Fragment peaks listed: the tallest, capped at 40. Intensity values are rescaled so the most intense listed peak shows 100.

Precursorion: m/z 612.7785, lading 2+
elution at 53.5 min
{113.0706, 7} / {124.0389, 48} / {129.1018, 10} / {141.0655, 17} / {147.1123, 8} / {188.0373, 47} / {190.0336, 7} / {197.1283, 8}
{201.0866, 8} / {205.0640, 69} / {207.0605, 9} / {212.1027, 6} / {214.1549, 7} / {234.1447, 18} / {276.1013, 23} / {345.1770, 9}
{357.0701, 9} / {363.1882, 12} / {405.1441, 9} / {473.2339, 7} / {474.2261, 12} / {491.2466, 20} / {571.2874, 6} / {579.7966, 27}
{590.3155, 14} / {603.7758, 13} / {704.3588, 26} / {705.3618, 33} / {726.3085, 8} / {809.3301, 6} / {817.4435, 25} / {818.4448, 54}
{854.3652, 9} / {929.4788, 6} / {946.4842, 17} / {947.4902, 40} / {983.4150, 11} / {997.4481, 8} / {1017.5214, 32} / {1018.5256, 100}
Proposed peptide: QIEQDYDSAR
Posterior probability: 0.90
Modified residues: none | Formula: C50H77N15O21 | Calculated mass: 1223.5418 Da | Precursor error: +0.5 ppm | Intensity explained: 6% | Cleavages seen: 3 of 9 | Observed mass: 1223.542 Da | Residues whose order the peaks leave open: Q1-I2, D5-R10
Annotated peaks:
- 603.7758: prec-18^2
- 983.4150: y8
- 854.3652: y7
- 726.3085: y6
- 214.1549: a2

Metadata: The sample: organism: Saccharomyces cerevisiae. Digestion of the proteins employed trypsin. MS/MS fragmentation: HCD.